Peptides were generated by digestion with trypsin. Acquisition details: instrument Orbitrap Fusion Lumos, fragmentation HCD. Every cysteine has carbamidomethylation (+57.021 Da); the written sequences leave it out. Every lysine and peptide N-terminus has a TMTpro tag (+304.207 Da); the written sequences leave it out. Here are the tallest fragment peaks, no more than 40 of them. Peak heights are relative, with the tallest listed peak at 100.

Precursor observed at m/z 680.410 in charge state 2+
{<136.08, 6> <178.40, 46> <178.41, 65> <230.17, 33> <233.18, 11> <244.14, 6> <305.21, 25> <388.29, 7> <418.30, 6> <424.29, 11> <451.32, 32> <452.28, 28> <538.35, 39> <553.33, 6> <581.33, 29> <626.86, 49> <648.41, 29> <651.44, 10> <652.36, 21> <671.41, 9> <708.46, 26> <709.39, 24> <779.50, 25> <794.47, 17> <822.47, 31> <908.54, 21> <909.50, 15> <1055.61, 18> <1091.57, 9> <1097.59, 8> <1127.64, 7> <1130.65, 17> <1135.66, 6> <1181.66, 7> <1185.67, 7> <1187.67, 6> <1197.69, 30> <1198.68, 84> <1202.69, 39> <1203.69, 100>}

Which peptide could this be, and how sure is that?
FEAGISK, 0.99

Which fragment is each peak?
whole tag: 305.21
a1: 424.29
y1: 451.32
b1: 452.28
y2: 538.35
a2: 553.33
b2: 581.33
y3: 651.44
b3: 652.36
parent-18^2+: 671.41
y4: 708.46
b4: 709.39
y5: 779.50
a5: 794.47
b5: 822.47
y6: 908.54
b6: 909.50